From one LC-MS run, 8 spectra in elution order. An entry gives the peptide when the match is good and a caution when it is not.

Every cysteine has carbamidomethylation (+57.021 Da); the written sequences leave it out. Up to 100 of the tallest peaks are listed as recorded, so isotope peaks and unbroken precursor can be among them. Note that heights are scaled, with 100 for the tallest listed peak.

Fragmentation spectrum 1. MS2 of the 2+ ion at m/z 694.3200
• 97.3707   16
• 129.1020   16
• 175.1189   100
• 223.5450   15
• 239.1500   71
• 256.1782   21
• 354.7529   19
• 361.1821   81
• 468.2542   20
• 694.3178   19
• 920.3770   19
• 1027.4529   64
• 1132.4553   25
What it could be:
1) VRPDMAQNN[+0.9840]ADR, 65%
2) anything else, 35%
Fragment assignments: y1 at 175.1189; y3 at 361.1821; y8 at 920.3770; y10 at 1132.4553; b2 at 256.1782; b4 at 468.2542; b9 at 1027.4529; b2-NH3 at 239.1500; parent 2+ at 694.3178

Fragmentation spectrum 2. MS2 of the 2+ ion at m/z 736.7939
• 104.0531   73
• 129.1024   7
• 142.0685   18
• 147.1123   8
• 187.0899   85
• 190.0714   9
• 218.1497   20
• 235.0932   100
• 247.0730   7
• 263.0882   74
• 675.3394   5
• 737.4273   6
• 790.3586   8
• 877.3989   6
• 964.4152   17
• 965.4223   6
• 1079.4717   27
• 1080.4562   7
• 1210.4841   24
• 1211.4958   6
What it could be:
1) MMMDSSN[+0.9840]QQSNAK, 80%
2) MMMDSSNQQSN[+0.9840]AK, 15%
Fragment assignments (top candidate): y1 at 147.1123; y2 at 218.1497; y6 at 675.3394; y7 at 790.3586; y8 at 877.3989; y9 at 964.4152; y10 at 1079.4717; y11 at 1210.4841; b2 at 263.0882; y1-H2O at 129.1024; a2 at 235.0932; internal MD at 247.0730; imm. M at 104.0531; y9 isotope at 965.4223; y11 isotope at 1211.4958

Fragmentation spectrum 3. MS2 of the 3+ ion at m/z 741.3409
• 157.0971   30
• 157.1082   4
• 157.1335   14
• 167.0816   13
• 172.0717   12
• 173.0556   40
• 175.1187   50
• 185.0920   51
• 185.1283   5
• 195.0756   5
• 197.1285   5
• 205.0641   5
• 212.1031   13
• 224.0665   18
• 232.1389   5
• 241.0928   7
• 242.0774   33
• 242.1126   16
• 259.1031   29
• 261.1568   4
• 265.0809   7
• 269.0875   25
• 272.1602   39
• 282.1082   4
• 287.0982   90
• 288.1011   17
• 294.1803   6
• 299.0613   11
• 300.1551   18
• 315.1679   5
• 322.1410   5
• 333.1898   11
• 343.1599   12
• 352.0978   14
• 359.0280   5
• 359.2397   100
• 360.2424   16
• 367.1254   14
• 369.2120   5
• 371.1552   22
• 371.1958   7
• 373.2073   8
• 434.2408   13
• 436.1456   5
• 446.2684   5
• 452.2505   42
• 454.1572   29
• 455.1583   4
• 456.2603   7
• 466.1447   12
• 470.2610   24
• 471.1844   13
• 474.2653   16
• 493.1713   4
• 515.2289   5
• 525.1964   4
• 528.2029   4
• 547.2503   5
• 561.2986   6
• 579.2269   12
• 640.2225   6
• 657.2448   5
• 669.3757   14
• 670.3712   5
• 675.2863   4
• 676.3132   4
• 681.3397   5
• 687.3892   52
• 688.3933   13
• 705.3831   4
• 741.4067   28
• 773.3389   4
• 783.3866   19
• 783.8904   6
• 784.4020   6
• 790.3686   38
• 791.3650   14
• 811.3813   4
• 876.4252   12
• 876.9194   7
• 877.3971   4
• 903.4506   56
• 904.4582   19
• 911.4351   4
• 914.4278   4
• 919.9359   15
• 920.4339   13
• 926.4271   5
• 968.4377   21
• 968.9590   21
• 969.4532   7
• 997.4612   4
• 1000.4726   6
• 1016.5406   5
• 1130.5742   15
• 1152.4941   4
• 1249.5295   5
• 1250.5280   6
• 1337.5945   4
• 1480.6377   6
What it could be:
1) N[+0.9840]GNPSGEGFTSGVTNN[+0.9840]GRDALR, 60%
2) NGN[+0.9840]PSGEGFTSGVTNN[+0.9840]GRDALR, 35%
Fragment assignments (top candidate): y1 at 175.1187; y3 at 359.2397; y4 at 474.2653; y6 at 687.3892; y13 2+ at 681.3397; y15 2+ at 783.3866; y17 2+ at 876.4252; y18 2+ at 919.9359; b2 at 173.0556; b3 at 287.0982; b5 at 471.1844; b6 at 528.2029; b7 at 657.2448; y1-H2O at 157.1082; y4-H2O at 456.2603; y6-H2O at 669.3757; y7-H2O at 784.4020; y9-NH3 at 1000.4726; b3-H2O at 269.0875; b4-NH3 at 367.1254; b5-NH3 at 454.1572; b7-NH3 at 640.2225; a3 at 259.1031; internal GV at 157.0971; internal AL-CO at 157.1335; internal PS-H2O at 167.0816; internal GN at 172.0717; internal PS at 185.0920; internal AL at 185.1283; internal NP at 212.1031; internal PSG at 242.1126; internal DAL at 300.1551; internal VTN at 315.1679; internal PSGE at 371.1552; b3 isotope at 288.1011; y3 isotope at 360.2424; b5-NH3 isotope at 455.1583; y6 isotope at 688.3933; y15 2+ isotope at 783.8904; y17 2+ isotope at 876.9194; y18 2+ isotope at 920.4339

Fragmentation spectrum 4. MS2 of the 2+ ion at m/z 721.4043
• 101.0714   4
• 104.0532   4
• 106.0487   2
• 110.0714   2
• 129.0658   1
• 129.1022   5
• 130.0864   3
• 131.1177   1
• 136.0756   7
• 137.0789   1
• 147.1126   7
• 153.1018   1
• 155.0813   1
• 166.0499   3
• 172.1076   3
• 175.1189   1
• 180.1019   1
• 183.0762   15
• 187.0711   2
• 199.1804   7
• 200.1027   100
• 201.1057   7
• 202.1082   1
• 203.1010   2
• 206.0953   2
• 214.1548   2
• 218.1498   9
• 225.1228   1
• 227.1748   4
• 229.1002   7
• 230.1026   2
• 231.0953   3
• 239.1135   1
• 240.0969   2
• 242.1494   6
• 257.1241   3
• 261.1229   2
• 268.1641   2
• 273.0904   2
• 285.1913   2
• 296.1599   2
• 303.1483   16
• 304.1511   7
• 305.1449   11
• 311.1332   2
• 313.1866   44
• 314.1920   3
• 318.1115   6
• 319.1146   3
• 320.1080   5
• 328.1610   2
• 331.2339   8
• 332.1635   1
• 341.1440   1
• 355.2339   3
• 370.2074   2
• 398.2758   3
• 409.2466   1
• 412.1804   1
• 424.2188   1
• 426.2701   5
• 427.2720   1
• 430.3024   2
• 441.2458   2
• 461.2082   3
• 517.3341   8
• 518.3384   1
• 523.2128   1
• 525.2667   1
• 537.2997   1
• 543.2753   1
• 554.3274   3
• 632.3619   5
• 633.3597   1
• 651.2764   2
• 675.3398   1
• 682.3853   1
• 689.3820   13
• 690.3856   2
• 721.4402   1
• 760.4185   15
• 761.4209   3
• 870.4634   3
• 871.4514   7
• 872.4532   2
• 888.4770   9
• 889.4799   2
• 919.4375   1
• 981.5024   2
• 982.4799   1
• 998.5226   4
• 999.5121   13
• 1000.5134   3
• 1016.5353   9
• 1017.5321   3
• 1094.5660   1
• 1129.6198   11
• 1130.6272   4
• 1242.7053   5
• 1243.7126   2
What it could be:
1) AQIIQQAGN[+0.9840]SVLAK, 99%
Fragment assignments: y1 at 147.1126; y2 at 218.1498; y3 at 331.2339; y4 at 430.3024; y5 at 517.3341; y6 at 632.3619; y7 at 689.3820; y8 at 760.4185; y9 at 888.4770; y10 at 1016.5353; y11 at 1129.6198; y12 at 1242.7053; b2 at 200.1027; b3 at 313.1866; b4 at 426.2701; b5 at 554.3274; b6 at 682.3853; y1-H2O at 129.1022; y1-NH3 at 130.0864; y9-H2O at 870.4634; y9-NH3 at 871.4514; y10-H2O at 998.5226; y10-NH3 at 999.5121; b2-NH3 at 183.0762; b3-NH3 at 296.1599; b4-NH3 at 409.2466; b5-NH3 at 537.2997; a2 at 172.1076; a3 at 285.1913; a4 at 398.2758; internal AG at 129.0658; internal II-CO at 199.1804; internal QI-CO at 214.1548; internal II at 227.1748; internal QI at 242.1494; internal QQ at 257.1241; internal QQA at 328.1610; internal QII at 355.2339; internal IQQ at 370.2074; internal IQQA at 441.2458; imm. Q at 101.0714; b2 isotope at 201.1057; b2 2nd isotope at 202.1082; b3 isotope at 314.1920; b4 isotope at 427.2720; y5 isotope at 518.3384; y6 isotope at 633.3597; y7 isotope at 690.3856; y8 isotope at 761.4209; y9-NH3 isotope at 872.4532; y9 isotope at 889.4799; y10-NH3 isotope at 1000.5134; y10 isotope at 1017.5321; y11 isotope at 1130.6272; y12 isotope at 1243.7126

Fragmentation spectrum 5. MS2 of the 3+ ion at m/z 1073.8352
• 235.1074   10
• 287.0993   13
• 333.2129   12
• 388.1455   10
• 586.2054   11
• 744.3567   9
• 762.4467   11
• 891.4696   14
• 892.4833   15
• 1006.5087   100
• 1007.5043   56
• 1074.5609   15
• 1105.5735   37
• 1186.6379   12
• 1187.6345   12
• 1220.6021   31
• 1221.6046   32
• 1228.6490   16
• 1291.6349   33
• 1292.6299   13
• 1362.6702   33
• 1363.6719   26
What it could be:
1) GNDTDTYALKDTNGNLYAADVN[+0.9840]ETTGAVSVK picked at isotope +1, 50%
2) GNDTDTYALKDTN[+0.9840]GNLYAADVN[+0.9840]ETTGAVSVK, 25%
3) GNDTDTYALKDTNGN[+0.9840]LYAADVN[+0.9840]ETTGAVSVK, 5%
4) anything else, 20%
Fragment assignments (top candidate): y3 at 333.2129; y8 at 762.4467; y9 at 891.4696; y10 at 1006.5087; y11 at 1105.5735; y12 at 1220.6021; y13 at 1291.6349; y14 at 1362.6702; b3 at 287.0993; b4 at 388.1455; b6-H2O at 586.2054; internal YA at 235.1074; y10 isotope at 1007.5043; y12 isotope at 1221.6046; y13 isotope at 1292.6299; y14 isotope at 1363.6719

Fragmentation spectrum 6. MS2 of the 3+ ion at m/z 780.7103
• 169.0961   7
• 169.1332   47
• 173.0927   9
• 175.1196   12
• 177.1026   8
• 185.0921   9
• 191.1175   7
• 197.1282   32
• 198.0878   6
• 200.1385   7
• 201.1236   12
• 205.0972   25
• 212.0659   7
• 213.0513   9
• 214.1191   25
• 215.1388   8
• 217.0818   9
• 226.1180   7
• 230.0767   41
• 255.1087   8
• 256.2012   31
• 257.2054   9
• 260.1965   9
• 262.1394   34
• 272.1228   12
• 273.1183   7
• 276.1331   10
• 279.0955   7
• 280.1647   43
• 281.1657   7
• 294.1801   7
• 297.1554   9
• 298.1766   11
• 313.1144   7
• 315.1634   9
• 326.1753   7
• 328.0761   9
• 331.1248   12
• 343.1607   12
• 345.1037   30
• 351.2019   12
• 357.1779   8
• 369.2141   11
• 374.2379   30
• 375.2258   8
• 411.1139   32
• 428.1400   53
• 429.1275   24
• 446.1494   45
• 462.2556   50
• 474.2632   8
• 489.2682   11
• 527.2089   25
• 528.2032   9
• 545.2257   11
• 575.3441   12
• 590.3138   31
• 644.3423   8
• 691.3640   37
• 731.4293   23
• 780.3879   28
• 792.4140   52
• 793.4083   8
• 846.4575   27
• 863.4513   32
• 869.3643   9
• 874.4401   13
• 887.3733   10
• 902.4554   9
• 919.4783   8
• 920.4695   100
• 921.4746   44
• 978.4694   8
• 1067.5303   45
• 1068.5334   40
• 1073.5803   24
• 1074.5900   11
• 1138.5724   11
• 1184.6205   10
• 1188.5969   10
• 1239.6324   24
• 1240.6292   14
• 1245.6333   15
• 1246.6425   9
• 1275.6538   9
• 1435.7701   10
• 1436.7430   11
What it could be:
1) NN[+0.9840]DTVTTSAPVTAFGATTTN[+0.9840]NIK, 35%
2) N[+0.9840]NDTVTTSAPVTAFGATTTN[+0.9840]NIK, 35%
3) N[+0.9840]NDTVTTSAPVTAFGATTTNN[+0.9840]IK, 15%
4) NN[+0.9840]DTVTTSAPVTAFGATTTNN[+0.9840]IK, 15%
Fragment assignments (top candidate): y2 at 260.1965; y3 at 374.2379; y4 at 489.2682; y5 at 590.3138; y6 at 691.3640; y7 at 792.4140; y8 at 863.4513; y9 at 920.4695; y10 at 1067.5303; y11 at 1138.5724; y12 at 1239.6324; y14 at 1435.7701; b2 at 230.0767; b3 at 345.1037; b4 at 446.1494; b5 at 545.2257; y9-H2O at 902.4554; b2-H2O at 212.0659; b2-NH3 at 213.0513; b3-NH3 at 328.0761; b4-H2O at 428.1400; b4-NH3 at 429.1275; b5-H2O at 527.2089; b5-NH3 at 528.2032; b9-H2O at 887.3733; internal AP at 169.0961; internal PV-CO at 169.1332; internal TA at 173.0927; internal FG-CO at 177.1026; internal PV at 197.1282; internal TV at 201.1236; internal FG at 205.0972; internal DT at 217.0818; internal AFG at 276.1331; internal PVT-H2O at 280.1647; internal PVT at 298.1766; internal TN[+0.9840]N-H2O at 313.1144; internal TN[+0.9840]N at 331.1248; internal N[+0.9840]NI at 343.1607; internal TSAP at 357.1779; internal APVT at 369.2141; internal PVT-H2O isotope at 281.1657; y9 isotope at 921.4746; y10 isotope at 1068.5334; y12 isotope at 1240.6292

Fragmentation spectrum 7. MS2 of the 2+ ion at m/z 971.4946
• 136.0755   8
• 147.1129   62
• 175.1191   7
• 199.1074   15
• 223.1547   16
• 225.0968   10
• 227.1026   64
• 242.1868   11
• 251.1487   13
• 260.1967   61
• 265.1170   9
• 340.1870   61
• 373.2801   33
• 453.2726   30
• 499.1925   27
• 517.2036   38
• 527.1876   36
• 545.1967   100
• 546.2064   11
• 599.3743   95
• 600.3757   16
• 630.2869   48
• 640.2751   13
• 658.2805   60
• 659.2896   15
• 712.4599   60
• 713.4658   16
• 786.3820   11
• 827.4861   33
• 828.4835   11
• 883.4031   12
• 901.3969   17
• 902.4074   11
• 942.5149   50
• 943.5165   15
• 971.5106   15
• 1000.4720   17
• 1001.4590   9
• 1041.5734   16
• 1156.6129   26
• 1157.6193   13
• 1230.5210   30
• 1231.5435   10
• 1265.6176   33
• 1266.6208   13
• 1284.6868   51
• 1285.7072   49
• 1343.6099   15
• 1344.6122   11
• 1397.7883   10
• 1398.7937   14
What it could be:
1) EYDHIKDVN[+0.9840]DLPELLK, 99%
Fragment assignments: y1 at 147.1129; y2 at 260.1967; y3 at 373.2801; y5 at 599.3743; y6 at 712.4599; y7 at 827.4861; y8 at 942.5149; y9 at 1041.5734; y10 at 1156.6129; y11 at 1284.6868; y12 at 1397.7883; b4 at 545.1967; b5 at 658.2805; b6 at 786.3820; b7 at 901.3969; b8 at 1000.4720; b10 at 1230.5210; b11 at 1343.6099; y2-H2O at 242.1868; b4-H2O at 527.1876; b5-H2O at 640.2751; b7-H2O at 883.4031; a2 at 265.1170; a4 at 517.2036; a5 at 630.2869; internal PE-CO at 199.1074; internal HI-CO at 223.1547; internal PE at 227.1026; internal HI at 251.1487; internal LPE at 340.1870; internal LPEL at 453.2726; imm. Y at 136.0755; y5 isotope at 600.3757; b5 isotope at 659.2896; y6 isotope at 713.4658; y7 isotope at 828.4835; b7 isotope at 902.4074; y8 isotope at 943.5165; y10 isotope at 1157.6193; b11 isotope at 1344.6122; y12 isotope at 1398.7937

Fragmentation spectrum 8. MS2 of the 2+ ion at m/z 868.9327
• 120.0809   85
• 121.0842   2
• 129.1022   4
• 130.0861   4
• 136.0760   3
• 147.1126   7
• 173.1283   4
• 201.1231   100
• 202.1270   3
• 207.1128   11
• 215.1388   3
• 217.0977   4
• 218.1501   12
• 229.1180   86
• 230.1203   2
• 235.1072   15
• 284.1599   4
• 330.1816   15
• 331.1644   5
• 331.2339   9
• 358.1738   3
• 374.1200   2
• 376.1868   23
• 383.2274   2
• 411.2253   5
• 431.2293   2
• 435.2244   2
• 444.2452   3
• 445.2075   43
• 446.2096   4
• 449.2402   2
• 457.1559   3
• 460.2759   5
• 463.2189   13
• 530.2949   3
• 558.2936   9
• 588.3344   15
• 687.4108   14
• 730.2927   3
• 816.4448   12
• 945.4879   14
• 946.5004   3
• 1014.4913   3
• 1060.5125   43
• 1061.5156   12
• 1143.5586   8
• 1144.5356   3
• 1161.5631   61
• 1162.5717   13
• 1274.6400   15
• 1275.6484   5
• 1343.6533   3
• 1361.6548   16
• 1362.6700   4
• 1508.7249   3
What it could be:
1) DIFSLTN[+0.9840]EEVQELAK, 99%
Fragment assignments: y1 at 147.1126; y2 at 218.1501; y3 at 331.2339; y4 at 460.2759; y5 at 588.3344; y7 at 816.4448; y8 at 945.4879; y9 at 1060.5125; y10 at 1161.5631; y11 at 1274.6400; b2 at 229.1180; b3 at 376.1868; b4 at 463.2189; y1-H2O at 129.1022; y1-NH3 at 130.0861; y10-H2O at 1143.5586; y10-NH3 at 1144.5356; b3-H2O at 358.1738; b4-H2O at 445.2075; b5-H2O at 558.2936; a2 at 201.1231; a4 at 435.2244; internal FS-CO at 207.1128; internal LT at 215.1388; internal FS-H2O at 217.0977; internal FS at 235.1072; internal N[+0.9840]EE at 374.1200; internal FSLT at 449.2402; imm. F at 120.0809; imm. F isotope at 121.0842; a2 isotope at 202.1270; b2 isotope at 230.1203; b4-H2O isotope at 446.2096; y9 isotope at 1061.5156; y10 isotope at 1162.5717; y11 isotope at 1275.6484

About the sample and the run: The biological material was derived from Escherichia coli. Sample details: run type: fraction series; material: cells; pool: peptides of all growth temperatures (37°C and 42°C); extract: high pH reversed-phase peptide fraction. The sample was digested using trypsin. The data come from Q Exactive.